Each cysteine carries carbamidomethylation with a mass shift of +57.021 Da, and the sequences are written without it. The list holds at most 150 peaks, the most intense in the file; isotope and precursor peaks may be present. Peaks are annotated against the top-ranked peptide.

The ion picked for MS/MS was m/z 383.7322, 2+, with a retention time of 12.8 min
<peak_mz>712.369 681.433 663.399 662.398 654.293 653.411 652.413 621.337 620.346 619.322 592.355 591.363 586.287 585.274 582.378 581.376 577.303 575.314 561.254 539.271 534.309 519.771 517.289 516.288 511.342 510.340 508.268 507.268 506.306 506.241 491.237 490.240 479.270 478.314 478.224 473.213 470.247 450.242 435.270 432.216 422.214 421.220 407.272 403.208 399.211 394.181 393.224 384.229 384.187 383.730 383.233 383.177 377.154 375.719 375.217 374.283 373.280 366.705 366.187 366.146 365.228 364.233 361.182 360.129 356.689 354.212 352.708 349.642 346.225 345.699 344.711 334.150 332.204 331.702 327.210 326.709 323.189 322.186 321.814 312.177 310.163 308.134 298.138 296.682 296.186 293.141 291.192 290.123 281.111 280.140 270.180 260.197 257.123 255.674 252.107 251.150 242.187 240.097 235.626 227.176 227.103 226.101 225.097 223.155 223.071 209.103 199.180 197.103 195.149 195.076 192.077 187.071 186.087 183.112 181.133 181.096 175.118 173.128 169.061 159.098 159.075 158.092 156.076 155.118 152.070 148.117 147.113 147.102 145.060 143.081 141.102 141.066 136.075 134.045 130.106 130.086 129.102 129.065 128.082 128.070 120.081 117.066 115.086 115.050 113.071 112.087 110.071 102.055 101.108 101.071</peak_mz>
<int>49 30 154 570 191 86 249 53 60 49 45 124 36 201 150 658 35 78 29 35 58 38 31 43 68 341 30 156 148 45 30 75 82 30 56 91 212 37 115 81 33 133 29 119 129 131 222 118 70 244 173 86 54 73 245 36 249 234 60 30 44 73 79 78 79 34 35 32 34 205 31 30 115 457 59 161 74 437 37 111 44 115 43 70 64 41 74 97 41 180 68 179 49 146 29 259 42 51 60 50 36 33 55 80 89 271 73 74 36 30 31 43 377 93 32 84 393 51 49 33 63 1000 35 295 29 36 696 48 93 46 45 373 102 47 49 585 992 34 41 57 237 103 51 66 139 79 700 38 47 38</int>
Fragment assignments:
ion	m/z
y1	147.113
y2	260.197
y3	373.280
y4	510.340
y4^2	255.674
y5	581.376
y5^2	291.192
y6	652.413
y6^2	326.709
b2	186.087
b3	257.123
b4	394.181
b5	507.268
b6	620.346
y1-H2O	129.102
y1-NH3	130.086
y2-H2O	242.187
b2-NH3	169.061
b3-NH3	240.097
b4-NH3	377.154
b5-NH3	490.240
a2	158.092
a4	366.187
a5	479.270
a6	592.355
p-NH3^2	375.217
p^2	383.730
int. AAH	280.140
int. AHL	322.186
int. HLL	364.233
int. AAHL	393.224
int. AHLL	435.270
imm K	101.108
imm H	110.071
y1-H2O isotope	130.106
y1 isotope	148.117
a2 isotope	159.098
int. AHL isotope	323.189
y6^2 isotope	327.210
y3 isotope	374.283
p-NH3^2 isotope	375.719
p^2 isotope	384.229
b5 isotope	508.268
y4 isotope	511.342
y5 isotope	582.378
y6 isotope	653.411
Proposed sequence: NAAHLLK
Match confidence: very high
Could also be: none found
Formula: C34H59N11O9; Mass error: +0.2 ppm; Explained intensity: 50%; Protein match: Glyceraldehyde-3-phosphate dehydrogenase (AXG93_812s1060, A0A176VZ06); Taxon: Marchantia polymorpha; Observed mass: 765.450 Da

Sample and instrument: Derived from Marchantia polymorpha. The sample: run type: fraction series; material: thallus with rhizoids; pooled conditions: Tak-1, Tak-2, Mpfer-1, Mpmri-1; extract: strong cation exchange fractionation; fraction: SCX fraction 8. Digest: trypsin. Spectra were acquired by HCD fragmentation; the instrument was Q Exactive Plus.